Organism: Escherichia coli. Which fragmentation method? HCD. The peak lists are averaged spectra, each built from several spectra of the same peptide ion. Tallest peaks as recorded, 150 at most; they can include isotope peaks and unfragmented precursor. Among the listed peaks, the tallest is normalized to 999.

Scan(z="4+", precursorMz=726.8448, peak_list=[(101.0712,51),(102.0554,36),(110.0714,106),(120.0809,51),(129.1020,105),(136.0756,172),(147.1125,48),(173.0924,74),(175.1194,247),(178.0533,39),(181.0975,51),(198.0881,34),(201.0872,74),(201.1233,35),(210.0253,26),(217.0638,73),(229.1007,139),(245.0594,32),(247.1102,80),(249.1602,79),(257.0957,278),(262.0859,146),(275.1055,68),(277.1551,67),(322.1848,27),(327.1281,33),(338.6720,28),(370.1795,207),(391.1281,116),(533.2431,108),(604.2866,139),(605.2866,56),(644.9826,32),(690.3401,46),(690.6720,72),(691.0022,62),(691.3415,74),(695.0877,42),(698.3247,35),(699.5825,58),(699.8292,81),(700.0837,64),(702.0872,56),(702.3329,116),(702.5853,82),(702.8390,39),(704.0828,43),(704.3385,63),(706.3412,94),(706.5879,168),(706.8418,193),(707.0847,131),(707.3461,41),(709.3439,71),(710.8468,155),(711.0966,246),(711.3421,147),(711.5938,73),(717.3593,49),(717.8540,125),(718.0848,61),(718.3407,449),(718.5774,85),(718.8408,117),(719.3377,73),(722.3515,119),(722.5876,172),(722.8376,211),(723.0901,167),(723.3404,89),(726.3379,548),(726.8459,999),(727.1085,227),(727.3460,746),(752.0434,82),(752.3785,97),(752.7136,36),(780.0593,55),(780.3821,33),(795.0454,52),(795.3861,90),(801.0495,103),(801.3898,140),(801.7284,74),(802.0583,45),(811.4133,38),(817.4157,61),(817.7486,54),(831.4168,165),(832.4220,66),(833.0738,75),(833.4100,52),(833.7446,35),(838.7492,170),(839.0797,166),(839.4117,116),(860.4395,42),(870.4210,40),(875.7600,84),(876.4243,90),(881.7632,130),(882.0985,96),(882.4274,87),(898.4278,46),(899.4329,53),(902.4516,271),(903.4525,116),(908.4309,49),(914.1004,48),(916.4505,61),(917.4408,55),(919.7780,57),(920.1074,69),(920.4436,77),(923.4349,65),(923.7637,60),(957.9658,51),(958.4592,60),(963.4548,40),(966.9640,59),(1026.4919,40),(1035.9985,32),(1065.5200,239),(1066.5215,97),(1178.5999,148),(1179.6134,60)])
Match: M(ox)NELM(ox)ALHTGQSLEQIERDTERDR
Certainty: 90%
Bond coverage: 10 of 23; Source protein: ATP-dependent Clp protease proteolytic subunit (clpP, P0A6G7); Protein positions: 163-186; Taxon: Escherichia coli
Annotation:
ion	m/z
prec++++	726.8459
y1	175.1194
prec-CH4SO++++ iso1	711.0966
prec++++ iso1	727.1085
prec-NH3++++ iso1	722.8376
prec-NH3++++	722.5876
y21+++	838.7492
prec-NH3++++ iso2	723.0901
y21+++ iso1	839.0797
prec-CH4SO++++	710.8468
prec-CH4SO++++ iso2	711.3421
b2	262.0859
y20+++ iso1	801.3898
y22+++	881.7632
b3	391.1281
y21+++ iso2	839.4117
immonium H	110.0714
y20+++	801.0495
y19+++ iso1	752.3785
y22+++ iso1	882.0985
prec-NH3++++ iso3	723.3404
y22+++ iso2	882.4274
y19+++	752.0434
y23+++ iso2	920.4436
y17+++ iso2	691.3415
y20+++ iso2	801.7284
prec-CH4SO++++ iso3	711.5938
y17+++	690.6720
y23+++ iso1	920.1074
y17+++ iso1	691.0022
y15++	916.4505
y16-H2O++ iso1	958.4592
y16++	966.9640
y23+++	919.7780
y16-H2O++	957.9658
immonium Q	101.0712
b8-CH4SO	908.4309
y20+++ iso3	802.0583
y17-H2O++	1026.4919
immonium E	102.0554
y19+++ iso2	752.7136
b2-CH4SO	198.0881
b3-CH4SO	327.1281
b2-NH3	245.0594
y16+++	644.9826
y5++	338.6720
internal ALH	322.1848